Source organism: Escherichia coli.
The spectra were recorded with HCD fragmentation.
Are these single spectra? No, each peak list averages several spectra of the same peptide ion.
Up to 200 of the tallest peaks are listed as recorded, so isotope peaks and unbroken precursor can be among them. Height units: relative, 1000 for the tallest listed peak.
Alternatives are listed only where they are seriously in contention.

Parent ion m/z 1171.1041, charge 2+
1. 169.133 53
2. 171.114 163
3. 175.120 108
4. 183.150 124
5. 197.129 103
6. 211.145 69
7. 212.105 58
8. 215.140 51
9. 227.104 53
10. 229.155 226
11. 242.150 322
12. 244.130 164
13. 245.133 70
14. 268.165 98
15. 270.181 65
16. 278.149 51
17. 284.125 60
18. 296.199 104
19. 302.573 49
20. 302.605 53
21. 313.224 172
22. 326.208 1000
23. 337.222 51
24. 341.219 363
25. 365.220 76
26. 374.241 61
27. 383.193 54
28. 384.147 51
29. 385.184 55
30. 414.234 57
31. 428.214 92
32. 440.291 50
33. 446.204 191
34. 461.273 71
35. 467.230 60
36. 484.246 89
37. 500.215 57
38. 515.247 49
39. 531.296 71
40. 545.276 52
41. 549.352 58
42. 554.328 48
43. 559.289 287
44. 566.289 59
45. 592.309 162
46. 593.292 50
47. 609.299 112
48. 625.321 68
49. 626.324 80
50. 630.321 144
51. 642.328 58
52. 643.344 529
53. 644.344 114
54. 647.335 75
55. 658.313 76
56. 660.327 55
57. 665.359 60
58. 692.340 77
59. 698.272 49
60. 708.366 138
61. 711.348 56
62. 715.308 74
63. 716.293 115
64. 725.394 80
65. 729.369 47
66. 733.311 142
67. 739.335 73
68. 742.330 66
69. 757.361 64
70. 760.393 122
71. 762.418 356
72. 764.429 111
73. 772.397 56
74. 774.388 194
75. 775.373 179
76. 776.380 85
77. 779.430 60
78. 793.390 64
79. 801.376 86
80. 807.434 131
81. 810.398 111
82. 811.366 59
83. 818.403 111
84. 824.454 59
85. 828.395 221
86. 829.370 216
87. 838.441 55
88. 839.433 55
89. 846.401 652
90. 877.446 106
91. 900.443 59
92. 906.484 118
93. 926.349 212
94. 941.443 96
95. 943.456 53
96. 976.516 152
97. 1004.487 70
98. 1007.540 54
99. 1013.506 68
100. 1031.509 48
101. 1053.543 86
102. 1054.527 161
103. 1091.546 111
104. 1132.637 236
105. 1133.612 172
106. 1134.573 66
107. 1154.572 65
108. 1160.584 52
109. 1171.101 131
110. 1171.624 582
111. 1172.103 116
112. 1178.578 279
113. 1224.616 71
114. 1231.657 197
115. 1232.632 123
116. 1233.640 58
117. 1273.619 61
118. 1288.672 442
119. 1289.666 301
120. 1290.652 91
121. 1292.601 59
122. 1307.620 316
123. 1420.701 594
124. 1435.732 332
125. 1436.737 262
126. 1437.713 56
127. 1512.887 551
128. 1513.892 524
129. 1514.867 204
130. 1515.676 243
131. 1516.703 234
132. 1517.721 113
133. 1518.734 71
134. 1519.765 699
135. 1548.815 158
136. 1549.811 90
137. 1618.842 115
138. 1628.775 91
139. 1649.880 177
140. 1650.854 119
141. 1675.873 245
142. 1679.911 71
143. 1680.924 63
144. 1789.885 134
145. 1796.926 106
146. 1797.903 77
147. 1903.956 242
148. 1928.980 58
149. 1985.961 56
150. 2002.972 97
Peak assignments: 175.120 = y1 | 760.393 = y6 | 1134.573 = y9 | 1231.657 = y10 | 1288.672 = y11 | 1435.732 = y12 | 1548.815 = y13 | 1649.880 = y14 | 1796.926 = y15 | 414.234 = b4 | 545.276 = b5 | 692.340 = b6 | 793.390 = b7 | 906.484 = b8 | 1053.543 = b9 | 1797.903 = b16 | 268.165 = b3-NH3 | 775.373 = b7-H2O | 1650.854 = b15-H2O | 1171.101 = p²⁺ | 776.380 = b7-H2O+i | 1289.666 = y11+i | 1290.652 = y11+2i | 1436.737 = y12+i | 1549.811 = y13+i
Proposed sequence: VGKEMFTLFGPQFVSELQQR (99%)
Mods: none; Formula: C107H165N27O30S; Share of listed intensity explained: 17%; Bond coverage: 11 of 19; Order not shown by the fragments: V1-E4, Q12-V14, S15-E16, L17-Q19